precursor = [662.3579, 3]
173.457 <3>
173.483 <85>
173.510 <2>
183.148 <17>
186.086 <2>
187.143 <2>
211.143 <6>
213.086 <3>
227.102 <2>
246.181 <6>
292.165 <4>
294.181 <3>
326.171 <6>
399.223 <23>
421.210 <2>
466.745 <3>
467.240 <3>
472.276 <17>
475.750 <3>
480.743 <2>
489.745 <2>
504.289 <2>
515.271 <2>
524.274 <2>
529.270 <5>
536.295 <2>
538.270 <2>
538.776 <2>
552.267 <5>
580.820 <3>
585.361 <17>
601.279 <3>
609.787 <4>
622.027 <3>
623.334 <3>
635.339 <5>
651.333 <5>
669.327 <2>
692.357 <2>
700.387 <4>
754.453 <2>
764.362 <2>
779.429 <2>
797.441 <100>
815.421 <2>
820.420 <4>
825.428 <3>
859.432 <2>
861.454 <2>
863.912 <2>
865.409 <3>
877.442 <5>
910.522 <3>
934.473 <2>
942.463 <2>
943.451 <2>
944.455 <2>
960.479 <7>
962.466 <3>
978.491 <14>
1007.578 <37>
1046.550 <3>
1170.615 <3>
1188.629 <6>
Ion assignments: 246.18 is y2 +VK; 472.28 is y4 +PE; 585.36 is y5 +L; 700.39 is y6 +D; 797.44 is y7 +P; 399.22 is y7^2; 910.52 is y8 +I; 1007.58 is y9 +P; 504.29 is y9^2; 292.17 is b2 +YK; 421.21 is b3 +E; 635.34 is b5 +TI; 692.36 is b6 +G; 820.42 is b7 +Q; 877.44 is b8 +G; 978.49 is b9 +T; 489.75 is b9^2; 538.27 is b10^2 +P; 1188.63 is b11 +I; 779.43 is y7-H2O; 859.43 is b8-H2O; 960.48 is b9-H2O; 480.74 is b9-H2O^2; 529.27 is b10-H2O^2; 1170.62 is b11-H2O; 183.15 is int(PI-CO); 186.09 is int(GQ); 211.14 is int(PI); 213.09 is int(PD); 227.10 is int(PE); 326.17 is int(IPD); 552.27 is int(PDLPE); 651.33 is int(PDLPEV); 538.78 is b10^2 M+1
First choice: YKETIGQGTPIPDLPEVK
ID confidence: 99%
PTMs: none; Molecular formula: C90H145N21O29; Calculated mass: 1984.0517 Da; Intensity explained: 67%; Bond coverage: 13 of 17

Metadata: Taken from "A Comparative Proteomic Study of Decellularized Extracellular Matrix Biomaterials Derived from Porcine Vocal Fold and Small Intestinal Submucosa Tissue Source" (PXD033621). In terms of species, the sample is from Sus scrofa. Digestion of the proteins employed trypsin. Spectra from Orbitrap Fusion.